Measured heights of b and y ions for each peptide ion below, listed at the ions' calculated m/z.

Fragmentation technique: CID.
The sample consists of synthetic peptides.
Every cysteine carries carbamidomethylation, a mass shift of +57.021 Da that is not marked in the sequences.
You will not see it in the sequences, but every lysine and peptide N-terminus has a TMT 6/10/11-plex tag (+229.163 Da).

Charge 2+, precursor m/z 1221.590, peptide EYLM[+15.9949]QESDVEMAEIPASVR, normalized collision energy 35
522.276 333 = b2
529.309 999 = y5
635.360 333 = b3
642.393 555 = y6
771.436 222 = y7
782.396 111 = b4
842.473 333 = y8
910.454 111 = b5
973.514 777 = y9
1039.497 222 = b6
1102.556 444 = y10
1201.625 888 = y11
1241.556 333 = b8
1316.651 222 = y12
1340.624 222 = b9
1403.683 555 = y13
1469.667 222 = b10
1532.726 222 = y14
1600.707 111 = b11
1660.785 222 = y15
1671.744 111 = b12
1800.787 222 = b13
1807.820 111 = y16
1913.871 444 = b14

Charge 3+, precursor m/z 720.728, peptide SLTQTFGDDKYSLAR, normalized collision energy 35
317.202 70 = b1
359.240 20 = y3
430.286 70 = b2
446.272 50 = y4
483.800 999 = y6++
531.334 90 = b3
541.314 889 = y7++
598.827 30 = y8++
609.336 60 = y5
627.338 90 = y9++
659.393 130 = b4
700.872 120 = y10++
751.396 60 = y11++
760.440 120 = b5
776.425 150 = b10++
815.425 40 = y12++
857.956 150 = b11++
865.949 190 = y13++
901.472 170 = b12++
907.509 90 = b6
922.491 170 = y14++
958.014 210 = b13++
964.530 40 = b7
966.593 190 = y6
993.533 559 = b14++
1079.557 360 = b8
1081.620 60 = y7
1194.584 290 = b9
1196.647 20 = y8
1253.669 40 = y9
1400.737 20 = y10
1501.785 20 = y11

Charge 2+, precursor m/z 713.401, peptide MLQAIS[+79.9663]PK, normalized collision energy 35
361.211 50 = b1
376.276 250 = y1
377.209 150 = y4++
473.328 999 = y2
474.295 240 = b2
476.757 10 = y6++
602.353 80 = b3
640.327 50 = y3
673.390 450 = b4
753.411 20 = y4
786.474 100 = b5
824.448 40 = y5
952.507 50 = y6
953.473 20 = b6
1050.526 30 = b7
1065.591 20 = y7